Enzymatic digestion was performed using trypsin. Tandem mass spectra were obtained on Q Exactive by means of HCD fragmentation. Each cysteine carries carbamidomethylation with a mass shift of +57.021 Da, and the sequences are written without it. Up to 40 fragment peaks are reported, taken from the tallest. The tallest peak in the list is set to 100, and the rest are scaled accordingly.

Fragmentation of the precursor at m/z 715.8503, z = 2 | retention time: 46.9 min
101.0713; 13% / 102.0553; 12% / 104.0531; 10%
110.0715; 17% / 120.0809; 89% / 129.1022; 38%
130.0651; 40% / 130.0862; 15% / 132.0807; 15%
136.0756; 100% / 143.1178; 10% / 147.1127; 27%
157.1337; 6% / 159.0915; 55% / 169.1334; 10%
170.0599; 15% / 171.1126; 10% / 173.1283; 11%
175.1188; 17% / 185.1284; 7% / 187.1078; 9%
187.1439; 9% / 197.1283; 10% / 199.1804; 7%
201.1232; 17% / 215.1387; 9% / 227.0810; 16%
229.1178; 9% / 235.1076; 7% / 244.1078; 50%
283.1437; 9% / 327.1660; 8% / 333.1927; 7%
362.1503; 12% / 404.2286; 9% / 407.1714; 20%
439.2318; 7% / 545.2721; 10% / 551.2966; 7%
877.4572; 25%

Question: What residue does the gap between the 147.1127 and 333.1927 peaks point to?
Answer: gap=186.0800; residue=tryptophan (W); residue mass=186.0793

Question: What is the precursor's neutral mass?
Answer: It is 1429.686 Da, since (m/z − 1.00728) × 2 gives that value.

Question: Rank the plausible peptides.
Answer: {"WGYFPSAAFAWK": "very strong"}

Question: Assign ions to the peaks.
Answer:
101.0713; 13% [none] / 102.0553; 12% [none] / 104.0531; 10% [none]
110.0715; 17% [none] / 120.0809; 89% [imm(F)] / 129.1022; 38% [y1-H2O]
130.0651; 40% [none] / 130.0862; 15% [y1-NH3] / 132.0807; 15% [none]
136.0756; 100% [imm(Y)] / 143.1178; 10% [none] / 147.1127; 27% [y1]
157.1337; 6% [none] / 159.0915; 55% [imm(W)] / 169.1334; 10% [none]
170.0599; 15% [none] / 171.1126; 10% [none] / 173.1283; 11% [none]
175.1188; 17% [none] / 185.1284; 7% [none] / 187.1078; 9% [none]
187.1439; 9% [none] / 197.1283; 10% [none] / 199.1804; 7% [none]
201.1232; 17% [none] / 215.1387; 9% [none] / 227.0810; 16% [none]
229.1178; 9% [none] / 235.1076; 7% [none] / 244.1078; 50% [b2]
283.1437; 9% [none] / 327.1660; 8% [internal PSAA] / 333.1927; 7% [y2]
362.1503; 12% [none] / 404.2286; 9% [y3] / 407.1714; 20% [b3]
439.2318; 7% [y8^2] / 545.2721; 10% [internal PSAAFA] / 551.2966; 7% [y4]
877.4572; 25% [y8]

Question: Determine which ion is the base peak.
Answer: The m/z 136.0756 peak is imm(Y), meaning the immonium ion of tyrosine.